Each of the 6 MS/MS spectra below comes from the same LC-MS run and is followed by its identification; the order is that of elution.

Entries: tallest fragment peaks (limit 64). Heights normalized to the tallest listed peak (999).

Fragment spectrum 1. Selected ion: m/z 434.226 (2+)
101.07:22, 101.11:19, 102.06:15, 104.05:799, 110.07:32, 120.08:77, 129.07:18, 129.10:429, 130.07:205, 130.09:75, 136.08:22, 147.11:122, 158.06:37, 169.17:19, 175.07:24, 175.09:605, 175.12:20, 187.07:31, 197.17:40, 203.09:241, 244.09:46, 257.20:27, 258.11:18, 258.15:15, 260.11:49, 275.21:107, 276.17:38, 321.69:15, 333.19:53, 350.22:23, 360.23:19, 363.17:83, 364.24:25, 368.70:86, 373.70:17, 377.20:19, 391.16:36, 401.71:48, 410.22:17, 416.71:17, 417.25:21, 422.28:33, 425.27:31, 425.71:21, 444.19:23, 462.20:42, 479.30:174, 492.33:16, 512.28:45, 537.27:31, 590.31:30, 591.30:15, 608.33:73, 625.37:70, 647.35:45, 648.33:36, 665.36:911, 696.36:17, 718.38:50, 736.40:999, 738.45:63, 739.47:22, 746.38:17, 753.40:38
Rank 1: MAGEGFKK [0.99]
Theoretical neutral mass: 866.4320 Da; Matched intensity: 82%; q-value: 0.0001; Neutral mass: 866.437 Da; Residues whose order the peaks leave open: none
Fragment matches:
101.07:22 "AG-CO internal", 101.11:19 "imm. K", 102.06:15 "imm. E", 104.05:799 "imm. M", 110.07:32 "n/a", 120.08:77 "imm. F", 129.07:18 "AG internal", 129.10:429 "y1-H2O", 130.07:205 "n/a", 130.09:75 "y1-NH3", 136.08:22 "n/a", 147.11:122 "y1", 158.06:37 "n/a", 169.17:19 "n/a", 175.07:24 "n/a", 175.09:605 "a2", 175.12:20 "n/a", 187.07:31 "GE internal", 197.17:40 "n/a", 203.09:241 "b2", 244.09:46 "GEG internal", 257.20:27 "y2-H2O", 258.11:18 "AGE internal", 258.15:15 "n/a", 260.11:49 "b3", 275.21:107 "y2", 276.17:38 "FK internal", 321.69:15 "n/a", 333.19:53 "GFK internal", 350.22:23 "n/a", 360.23:19 "n/a", 363.17:83 "n/a", 364.24:25 "n/a", 368.70:86 "y7(2+)", 373.70:17 "n/a", 377.20:19 "n/a", 391.16:36 "GEGF internal", 401.71:48 "n/a", 410.22:17 "n/a", 416.71:17 "n/a", 417.25:21 "n/a", 422.28:33 "y3", 425.27:31 "n/a", 425.71:21 "prec-NH3(2+)", 444.19:23 "n/a", 462.20:42 "n/a", 479.30:174 "y4", 492.33:16 "n/a", 512.28:45 "n/a", 537.27:31 "n/a", 590.31:30 "n/a", 591.30:15 "n/a", 608.33:73 "y5", 625.37:70 "n/a", 647.35:45 "y6-H2O", 648.33:36 "y6-NH3", 665.36:911 "y6", 696.36:17 "n/a", 718.38:50 "y7-H2O", 736.40:999 "y7", 738.45:63 "n/a", 739.47:22 "n/a", 746.38:17 "n/a", 753.40:38 "n/a"

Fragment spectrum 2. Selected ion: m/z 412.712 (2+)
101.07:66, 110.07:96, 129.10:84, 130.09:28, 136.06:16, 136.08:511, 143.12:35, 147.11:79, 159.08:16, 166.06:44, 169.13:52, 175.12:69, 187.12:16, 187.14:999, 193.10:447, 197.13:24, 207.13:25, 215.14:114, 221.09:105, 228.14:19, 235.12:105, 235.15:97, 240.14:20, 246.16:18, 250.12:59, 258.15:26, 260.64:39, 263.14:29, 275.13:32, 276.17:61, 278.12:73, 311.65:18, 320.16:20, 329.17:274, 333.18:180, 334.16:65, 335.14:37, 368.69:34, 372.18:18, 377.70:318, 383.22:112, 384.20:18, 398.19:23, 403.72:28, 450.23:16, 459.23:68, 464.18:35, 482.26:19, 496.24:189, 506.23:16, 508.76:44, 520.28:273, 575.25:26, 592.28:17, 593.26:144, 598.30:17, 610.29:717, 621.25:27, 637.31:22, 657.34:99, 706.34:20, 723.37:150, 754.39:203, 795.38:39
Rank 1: TLNYGEK [0.99]
Theoretical neutral mass: 823.4076 Da; Matched intensity: 52%; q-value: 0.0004; Neutral mass: 823.409 Da; Residues whose order the peaks leave open: G5-E6
Fragment matches:
101.07:66 "n/a", 110.07:96 "n/a", 129.10:84 "y1-H2O", 130.09:28 "y1-NH3", 136.06:16 "n/a", 136.08:511 "imm. Y", 143.12:35 "n/a", 147.11:79 "y1", 159.08:16 "n/a", 166.06:44 "n/a", 169.13:52 "n/a", 175.12:69 "n/a", 187.12:16 "n/a", 187.14:999 "a2", 193.10:447 "n/a", 197.13:24 "b2-H2O", 207.13:25 "n/a", 215.14:114 "b2", 221.09:105 "n/a", 228.14:19 "LN internal", 235.12:105 "n/a", 235.15:97 "n/a", 240.14:20 "n/a", 246.16:18 "n/a", 250.12:59 "NY-CO internal", 258.15:26 "y2-H2O", 260.64:39 "n/a", 263.14:29 "n/a", 275.13:32 "n/a", 276.17:61 "n/a", 278.12:73 "NY internal", 311.65:18 "n/a", 320.16:20 "n/a", 329.17:274 "n/a", 333.18:180 "y3", 334.16:65 "n/a", 335.14:37 "NYG internal", 368.69:34 "n/a", 372.18:18 "n/a", 377.70:318 "n/a", 383.22:112 "n/a", 384.20:18 "n/a", 398.19:23 "n/a", 403.72:28 "n/a", 450.23:16 "n/a", 459.23:68 "n/a", 464.18:35 "n/a", 482.26:19 "n/a", 496.24:189 "y4", 506.23:16 "n/a", 508.76:44 "n/a", 520.28:273 "n/a", 575.25:26 "n/a", 592.28:17 "y5-H2O", 593.26:144 "y5-NH3", 598.30:17 "n/a", 610.29:717 "y5", 621.25:27 "n/a", 637.31:22 "n/a", 657.34:99 "n/a", 706.34:20 "y6-NH3", 723.37:150 "y6", 754.39:203 "n/a", 795.38:39 "n/a"
Looks chimeric with: GYVYPHHHAR, 3+, precursor 412.87. Ions: y1 at 175.12; b2 at 221.09; y2 at 246.16; b3 at 320.16; y3 at 383.22; y4 at 520.28; y5 at 657.34; y6 at 754.39

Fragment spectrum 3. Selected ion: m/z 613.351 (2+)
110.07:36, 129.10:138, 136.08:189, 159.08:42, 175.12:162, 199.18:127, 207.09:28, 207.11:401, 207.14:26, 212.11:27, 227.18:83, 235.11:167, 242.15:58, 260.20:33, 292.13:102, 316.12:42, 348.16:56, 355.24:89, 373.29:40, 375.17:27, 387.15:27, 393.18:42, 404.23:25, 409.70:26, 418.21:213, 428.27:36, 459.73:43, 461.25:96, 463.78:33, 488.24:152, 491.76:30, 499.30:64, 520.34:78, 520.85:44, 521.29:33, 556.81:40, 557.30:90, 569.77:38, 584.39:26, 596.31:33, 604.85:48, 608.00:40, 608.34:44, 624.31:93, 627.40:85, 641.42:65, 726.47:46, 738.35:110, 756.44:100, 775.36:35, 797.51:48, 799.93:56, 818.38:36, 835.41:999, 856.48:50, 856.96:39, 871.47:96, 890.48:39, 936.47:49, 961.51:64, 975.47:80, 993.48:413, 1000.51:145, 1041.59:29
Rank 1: LADEAVKAPGVR [0.90]
Theoretical neutral mass: 1224.6826 Da; Matched intensity: 11%; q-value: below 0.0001; Neutral mass: 1224.687 Da; Residues whose order the peaks leave open: P9-V11
Fragment matches:
110.07:36 "n/a", 129.10:138 "n/a", 136.08:189 "n/a", 159.08:42 "n/a", 175.12:162 "y1", 199.18:127 "n/a", 207.09:28 "n/a", 207.11:401 "n/a", 207.14:26 "n/a", 212.11:27 "n/a", 227.18:83 "n/a", 235.11:167 "n/a", 242.15:58 "n/a", 260.20:33 "n/a", 292.13:102 "n/a", 316.12:42 "n/a", 348.16:56 "n/a", 355.24:89 "n/a", 373.29:40 "n/a", 375.17:27 "n/a", 387.15:27 "n/a", 393.18:42 "n/a", 404.23:25 "n/a", 409.70:26 "n/a", 418.21:213 "n/a", 428.27:36 "y4", 459.73:43 "n/a", 461.25:96 "n/a", 463.78:33 "y9(2+)", 488.24:152 "n/a", 491.76:30 "n/a", 499.30:64 "y5", 520.34:78 "n/a", 520.85:44 "n/a", 521.29:33 "y10(2+)", 556.81:40 "y11(2+)", 557.30:90 "n/a", 569.77:38 "n/a", 584.39:26 "n/a", 596.31:33 "n/a", 604.85:48 "prec-NH3(2+)", 608.00:40 "n/a", 608.34:44 "n/a", 624.31:93 "n/a", 627.40:85 "y6", 641.42:65 "n/a", 726.47:46 "y7", 738.35:110 "n/a", 756.44:100 "n/a", 775.36:35 "n/a", 797.51:48 "y8", 799.93:56 "n/a", 818.38:36 "n/a", 835.41:999 "n/a", 856.48:50 "n/a", 856.96:39 "n/a", 871.47:96 "n/a", 890.48:39 "n/a", 936.47:49 "n/a", 961.51:64 "n/a", 975.47:80 "n/a", 993.48:413 "n/a", 1000.51:145 "n/a", 1041.59:29 "y10"
Looks chimeric with: AYGTPNYGTQR, 2+, precursor 614.29. Ions: b2 at 235.11; b3 at 292.13; b4 at 393.18; y3 at 404.23; y4 at 461.25; y6 at 738.35; y7 at 835.41; y9 at 993.48

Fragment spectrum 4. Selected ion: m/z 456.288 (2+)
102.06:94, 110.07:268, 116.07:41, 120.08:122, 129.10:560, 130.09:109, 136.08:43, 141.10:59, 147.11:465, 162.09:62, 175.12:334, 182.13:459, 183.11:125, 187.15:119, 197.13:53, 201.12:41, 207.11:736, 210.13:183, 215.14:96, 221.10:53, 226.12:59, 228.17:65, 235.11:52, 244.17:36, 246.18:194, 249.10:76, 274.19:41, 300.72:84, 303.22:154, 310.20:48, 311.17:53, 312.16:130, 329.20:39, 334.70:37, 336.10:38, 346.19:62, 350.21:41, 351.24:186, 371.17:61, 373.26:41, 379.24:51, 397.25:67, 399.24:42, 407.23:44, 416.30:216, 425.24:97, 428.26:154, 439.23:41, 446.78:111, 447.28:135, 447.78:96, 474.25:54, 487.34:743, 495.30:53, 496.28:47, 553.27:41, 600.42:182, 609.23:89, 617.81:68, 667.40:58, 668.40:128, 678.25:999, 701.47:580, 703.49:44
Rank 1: [-17.0265]-QVTLAIKR [0.99]
Theoretical neutral mass: 910.5600 Da; Matched intensity: 34%; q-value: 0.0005; Neutral mass: 910.561 Da; Residues whose order the peaks leave open: Q1-V2
Fragment matches:
102.06:94 "n/a", 110.07:268 "n/a", 116.07:41 "n/a", 120.08:122 "n/a", 129.10:560 "n/a", 130.09:109 "n/a", 136.08:43 "n/a", 141.10:59 "n/a", 147.11:465 "n/a", 162.09:62 "n/a", 175.12:334 "y1", 182.13:459 "n/a", 183.11:125 "a2", 187.15:119 "n/a", 197.13:53 "n/a", 201.12:41 "n/a", 207.11:736 "n/a", 210.13:183 "n/a", 215.14:96 "n/a", 221.10:53 "n/a", 226.12:59 "n/a", 228.17:65 "n/a", 235.11:52 "n/a", 244.17:36 "y4(2+)", 246.18:194 "n/a", 249.10:76 "n/a", 274.19:41 "n/a", 300.72:84 "y5(2+)", 303.22:154 "y2", 310.20:48 "n/a", 311.17:53 "n/a", 312.16:130 "b3", 329.20:39 "n/a", 334.70:37 "n/a", 336.10:38 "n/a", 346.19:62 "n/a", 350.21:41 "n/a", 351.24:186 "y6(2+)", 371.17:61 "n/a", 373.26:41 "n/a", 379.24:51 "n/a", 397.25:67 "a4", 399.24:42 "n/a", 407.23:44 "b4-H2O", 416.30:216 "y3", 425.24:97 "b4", 428.26:154 "n/a", 439.23:41 "n/a", 446.78:111 "n/a", 447.28:135 "prec-H2O(2+)", 447.78:96 "prec-NH3(2+)", 474.25:54 "n/a", 487.34:743 "y4", 495.30:53 "n/a", 496.28:47 "b5", 553.27:41 "n/a", 600.42:182 "y5", 609.23:89 "n/a", 617.81:68 "n/a", 667.40:58 "n/a", 668.40:128 "n/a", 678.25:999 "n/a", 701.47:580 "y6", 703.49:44 "n/a"

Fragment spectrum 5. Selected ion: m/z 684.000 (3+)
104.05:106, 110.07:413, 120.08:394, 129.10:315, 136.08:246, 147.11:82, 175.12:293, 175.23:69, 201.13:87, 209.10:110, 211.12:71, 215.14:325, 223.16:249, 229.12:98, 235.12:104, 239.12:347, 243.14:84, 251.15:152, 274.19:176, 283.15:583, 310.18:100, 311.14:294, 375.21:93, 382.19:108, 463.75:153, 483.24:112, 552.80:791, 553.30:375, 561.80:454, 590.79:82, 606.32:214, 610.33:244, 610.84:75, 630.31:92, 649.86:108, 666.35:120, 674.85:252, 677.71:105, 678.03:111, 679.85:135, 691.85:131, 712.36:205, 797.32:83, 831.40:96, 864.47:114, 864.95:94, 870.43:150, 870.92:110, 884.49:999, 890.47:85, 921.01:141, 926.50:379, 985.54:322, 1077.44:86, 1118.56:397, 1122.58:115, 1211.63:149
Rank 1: FYLEDGNPSTPGADKDKPV [0.90]
Theoretical neutral mass: 2048.9691 Da; Matched intensity: 25%; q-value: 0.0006; Neutral mass: 2048.978 Da; Residues whose order the peaks leave open: F1-Y2, L3-D5, G6-N7, P8-T10, P11-K17, P18-V19
Fragment matches:
104.05:106 "n/a", 110.07:413 "n/a", 120.08:394 "imm. F", 129.10:315 "n/a", 136.08:246 "imm. Y", 147.11:82 "n/a", 175.12:293 "n/a", 175.23:69 "n/a", 201.13:87 "n/a", 209.10:110 "n/a", 211.12:71 "n/a", 215.14:325 "y2", 223.16:249 "n/a", 229.12:98 "n/a", 235.12:104 "n/a", 239.12:347 "n/a", 243.14:84 "n/a", 251.15:152 "n/a", 274.19:176 "n/a", 283.15:583 "a2", 310.18:100 "n/a", 311.14:294 "b2", 375.21:93 "n/a", 382.19:108 "n/a", 463.75:153 "y9(2+)", 483.24:112 "n/a", 552.80:791 "n/a", 553.30:375 "n/a", 561.80:454 "n/a", 590.79:82 "n/a", 606.32:214 "y12(2+)", 610.33:244 "n/a", 610.84:75 "n/a", 630.31:92 "n/a", 649.86:108 "n/a", 666.35:120 "n/a", 674.85:252 "n/a", 677.71:105 "n/a", 678.03:111 "n/a", 679.85:135 "n/a", 691.85:131 "y14(2+)", 712.36:205 "n/a", 797.32:83 "n/a", 831.40:96 "n/a", 864.47:114 "n/a", 864.95:94 "n/a", 870.43:150 "y17(2+)", 870.92:110 "n/a", 884.49:999 "n/a", 890.47:85 "n/a", 921.01:141 "n/a", 926.50:379 "y9", 985.54:322 "n/a", 1077.44:86 "n/a", 1118.56:397 "n/a", 1122.58:115 "n/a", 1211.63:149 "y12"

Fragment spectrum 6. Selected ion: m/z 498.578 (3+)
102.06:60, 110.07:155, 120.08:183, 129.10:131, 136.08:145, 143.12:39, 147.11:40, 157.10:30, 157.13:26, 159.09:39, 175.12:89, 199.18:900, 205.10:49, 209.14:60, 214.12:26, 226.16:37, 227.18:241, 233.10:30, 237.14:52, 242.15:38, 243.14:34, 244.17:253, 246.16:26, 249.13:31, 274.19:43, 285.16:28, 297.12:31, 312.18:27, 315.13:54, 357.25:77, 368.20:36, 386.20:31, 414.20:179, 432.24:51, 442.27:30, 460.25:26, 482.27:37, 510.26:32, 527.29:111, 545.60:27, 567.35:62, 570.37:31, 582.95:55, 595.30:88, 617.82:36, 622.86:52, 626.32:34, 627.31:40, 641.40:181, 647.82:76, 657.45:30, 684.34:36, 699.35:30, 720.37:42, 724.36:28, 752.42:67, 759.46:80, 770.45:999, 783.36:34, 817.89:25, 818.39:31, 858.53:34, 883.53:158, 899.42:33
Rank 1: AQLRDDAEYWAR [0.90]
Theoretical neutral mass: 1492.7059 Da; Matched intensity: 11%; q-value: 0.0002; Neutral mass: 1492.712 Da; Residues whose order the peaks leave open: A1-Q2, L3-D6, A7-E8
Fragment matches:
102.06:60 "imm. E", 110.07:155 "n/a", 120.08:183 "n/a", 129.10:131 "n/a", 136.08:145 "imm. Y", 143.12:39 "n/a", 147.11:40 "n/a", 157.10:30 "n/a", 157.13:26 "n/a", 159.09:39 "imm. W", 175.12:89 "y1", 199.18:900 "n/a", 205.10:49 "n/a", 209.14:60 "n/a", 214.12:26 "n/a", 226.16:37 "n/a", 227.18:241 "n/a", 233.10:30 "n/a", 237.14:52 "n/a", 242.15:38 "n/a", 243.14:34 "n/a", 244.17:253 "n/a", 246.16:26 "y2", 249.13:31 "n/a", 274.19:43 "n/a", 285.16:28 "n/a", 297.12:31 "n/a", 312.18:27 "n/a", 315.13:54 "n/a", 357.25:77 "n/a", 368.20:36 "n/a", 386.20:31 "n/a", 414.20:179 "n/a", 432.24:51 "y3", 442.27:30 "n/a", 460.25:26 "n/a", 482.27:37 "n/a", 510.26:32 "n/a", 527.29:111 "n/a", 545.60:27 "n/a", 567.35:62 "n/a", 570.37:31 "n/a", 582.95:55 "n/a", 595.30:88 "y4", 617.82:36 "n/a", 622.86:52 "n/a", 626.32:34 "n/a", 627.31:40 "n/a", 641.40:181 "n/a", 647.82:76 "y10(2+)", 657.45:30 "n/a", 684.34:36 "n/a", 699.35:30 "b6", 720.37:42 "n/a", 724.36:28 "n/a", 752.42:67 "n/a", 759.46:80 "n/a", 770.45:999 "n/a", 783.36:34 "n/a", 817.89:25 "n/a", 818.39:31 "n/a", 858.53:34 "n/a", 883.53:158 "n/a", 899.42:33 "b8"
Looks chimeric with: LIEANVLPK, 2+, precursor 498.81. Ions: y1 at 147.11; b2 at 227.18; y2 at 244.17; y3 at 357.25; y6 at 641.40; y7 at 770.45; y8 at 883.53

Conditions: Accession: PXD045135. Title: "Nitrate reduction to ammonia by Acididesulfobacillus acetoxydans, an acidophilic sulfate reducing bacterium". The biological material was derived from Acididesulfobacillus acetoxydans. Experimental condition: strain: DSM 29876; material: cells; medium: anoxic basal medium with glycerol and yeast extract; time: mid-exponential phase; treatment: nitrate as electron acceptor (20 mM nitrate). The protease here was trypsin. Setup: Orbitrap Exploris 480, HCD.